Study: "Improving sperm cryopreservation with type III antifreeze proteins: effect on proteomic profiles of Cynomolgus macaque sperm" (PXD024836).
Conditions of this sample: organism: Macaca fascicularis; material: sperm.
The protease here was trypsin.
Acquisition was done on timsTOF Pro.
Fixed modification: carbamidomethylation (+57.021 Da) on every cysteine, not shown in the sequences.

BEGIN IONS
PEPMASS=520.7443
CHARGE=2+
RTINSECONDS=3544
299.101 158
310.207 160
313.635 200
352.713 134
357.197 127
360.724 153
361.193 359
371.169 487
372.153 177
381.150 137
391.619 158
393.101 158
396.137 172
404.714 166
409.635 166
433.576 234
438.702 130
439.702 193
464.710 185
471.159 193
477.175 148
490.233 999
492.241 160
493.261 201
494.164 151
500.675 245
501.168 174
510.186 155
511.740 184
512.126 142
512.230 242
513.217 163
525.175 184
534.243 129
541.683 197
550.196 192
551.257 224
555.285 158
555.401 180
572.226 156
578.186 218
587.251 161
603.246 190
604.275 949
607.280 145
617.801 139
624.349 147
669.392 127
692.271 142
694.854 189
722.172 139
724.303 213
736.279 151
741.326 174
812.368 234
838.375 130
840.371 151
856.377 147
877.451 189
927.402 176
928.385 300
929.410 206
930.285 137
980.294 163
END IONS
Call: LDAHNEWR
Estimated confidence: 0.99
Mods: none
Formula: C45H65N15O14
Calculated monoisotopic mass: 1039.4835 Da
Error: -9.1 ppm
Cleavages seen: 6 of 7
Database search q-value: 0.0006
Termini: one end was not made by the enzyme
Order not shown by the fragments: W7-R8
Peak assignments: 361.193 [y2]; 371.169 [y5^2]; 490.233 [y3]; 511.740 [precursor-H2O^2]; 512.230 [precursor-NH3^2]; 587.251 [y4-NH3]; 604.275 [y4]; 724.303 [y5-NH3]; 741.326 [y5]; 812.368 [y6]; 927.402 [y7]